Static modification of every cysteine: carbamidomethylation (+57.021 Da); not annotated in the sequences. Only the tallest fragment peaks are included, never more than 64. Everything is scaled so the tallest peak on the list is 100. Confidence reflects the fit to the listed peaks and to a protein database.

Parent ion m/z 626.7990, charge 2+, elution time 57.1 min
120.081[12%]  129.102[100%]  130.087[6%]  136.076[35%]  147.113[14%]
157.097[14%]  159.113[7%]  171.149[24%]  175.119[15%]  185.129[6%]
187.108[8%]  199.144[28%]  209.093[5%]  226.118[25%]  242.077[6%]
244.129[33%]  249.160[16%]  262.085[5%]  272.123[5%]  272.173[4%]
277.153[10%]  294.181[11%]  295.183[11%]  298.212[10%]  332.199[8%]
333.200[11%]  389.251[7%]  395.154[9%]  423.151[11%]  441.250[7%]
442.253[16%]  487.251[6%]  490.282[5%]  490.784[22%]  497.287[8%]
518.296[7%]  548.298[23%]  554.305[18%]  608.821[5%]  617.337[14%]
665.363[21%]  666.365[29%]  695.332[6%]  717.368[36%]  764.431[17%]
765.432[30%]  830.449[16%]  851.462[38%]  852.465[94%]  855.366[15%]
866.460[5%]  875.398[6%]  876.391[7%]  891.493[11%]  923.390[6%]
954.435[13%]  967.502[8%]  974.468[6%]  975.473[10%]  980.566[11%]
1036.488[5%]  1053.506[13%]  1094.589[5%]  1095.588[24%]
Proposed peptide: DSGYIYGPGAPR
ID confidence: high
Elemental formula: C56H81N15O18
Calculated mass: 1251.5884 Da
Error: -4.0 ppm
Intensity explained: 16%
Bonds covered: 6 of 11
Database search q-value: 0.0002
Observed mass: 1251.583 Da
Order not fixed by the main ion series: D1-Y4, P8-A10
Fragment annotation:
120.081[12%][unknown]  129.102[100%][unknown]  130.087[6%][unknown]  136.076[35%][Y immonium]  147.113[14%][unknown]
157.097[14%][unknown]  159.113[7%][unknown]  171.149[24%][unknown]  175.119[15%][y1]  185.129[6%][unknown]
187.108[8%][unknown]  199.144[28%][unknown]  209.093[5%][unknown]  226.118[25%][unknown]  242.077[6%][b3-H2O]
244.129[33%][unknown]  249.160[16%][unknown]  262.085[5%][unknown]  272.123[5%][unknown]  272.173[4%][y2]
277.153[10%][unknown]  294.181[11%][unknown]  295.183[11%][unknown]  298.212[10%][unknown]  332.199[8%][unknown]
333.200[11%][unknown]  389.251[7%][unknown]  395.154[9%][a4]  423.151[11%][b4]  441.250[7%][unknown]
442.253[16%][unknown]  487.251[6%][unknown]  490.282[5%][unknown]  490.784[22%][unknown]  497.287[8%][y5]
518.296[7%][unknown]  548.298[23%][unknown]  554.305[18%][y6]  608.821[5%][unknown]  617.337[14%][unknown]
665.363[21%][unknown]  666.365[29%][unknown]  695.332[6%][unknown]  717.368[36%][y7]  764.431[17%][unknown]
765.432[30%][unknown]  830.449[16%][y8]  851.462[38%][unknown]  852.465[94%][unknown]  855.366[15%][unknown]
866.460[5%][unknown]  875.398[6%][unknown]  876.391[7%][unknown]  891.493[11%][unknown]  923.390[6%][unknown]
954.435[13%][unknown]  967.502[8%][unknown]  974.468[6%][unknown]  975.473[10%][unknown]  980.566[11%][unknown]
1036.488[5%][unknown]  1053.506[13%][unknown]  1094.589[5%][unknown]  1095.588[24%][unknown]
Likely also present: GVDKSVFETLR, 2+, precursor 625.84. Ions: 157.10: b2; 272.12: b3; 389.25: y3; 487.25: b5; 518.30: y4; 665.36: y5; 764.43: y6; 851.46: y7; 1094.59: y9

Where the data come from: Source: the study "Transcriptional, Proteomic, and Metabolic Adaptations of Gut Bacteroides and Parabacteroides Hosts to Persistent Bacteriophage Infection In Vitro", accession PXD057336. The proteins underwent trypsin digestion. Recorded with HCD fragmentation (instrument: Orbitrap Exploris 480).